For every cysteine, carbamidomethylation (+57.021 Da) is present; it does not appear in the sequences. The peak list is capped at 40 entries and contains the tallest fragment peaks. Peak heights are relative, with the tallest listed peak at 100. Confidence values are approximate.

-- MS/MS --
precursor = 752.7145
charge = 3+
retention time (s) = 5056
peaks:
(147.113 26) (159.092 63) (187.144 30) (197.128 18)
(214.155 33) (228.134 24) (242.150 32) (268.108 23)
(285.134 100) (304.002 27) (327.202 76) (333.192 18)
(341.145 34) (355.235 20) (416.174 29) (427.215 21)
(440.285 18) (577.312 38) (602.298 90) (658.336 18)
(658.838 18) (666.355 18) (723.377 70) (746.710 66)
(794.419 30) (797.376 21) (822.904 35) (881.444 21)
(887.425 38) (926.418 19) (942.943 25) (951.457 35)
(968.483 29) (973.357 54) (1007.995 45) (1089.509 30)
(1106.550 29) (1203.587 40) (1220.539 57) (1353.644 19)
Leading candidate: QLLQEAEEWREQVNELNK
Match confidence: 90%
Chemical formula: C97H154N28O34
Theoretical neutral mass: 2255.1182 Da
Precursor mass error: +1.5 ppm
Intensity explained: 31%
Bonds covered: 6 of 17
Neutral mass: 2255.122 Da
Residues the ladder does not order: Q1-L2, A6-E8, W9-N17
Ion assignments: y1 (147.113), imm(W) (159.092), a2 (214.155), b2 (242.150), b3 (355.235), y10(2+) (658.336), y10(2+) iso1 (658.838), parent-H2O(3+) (746.710), y13(2+) (822.904), y14(2+) (887.425), y15-NH3(2+) (942.943), y15(2+) (951.457), y16(2+) (1007.995)

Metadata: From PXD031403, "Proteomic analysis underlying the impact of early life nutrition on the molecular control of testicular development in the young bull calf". The sample derives from Bos taurus. Recorded for this sample: material: testes parenchyma. Protease used: trypsin. Fragmentation by HCD; spectra measured on Q Exactive.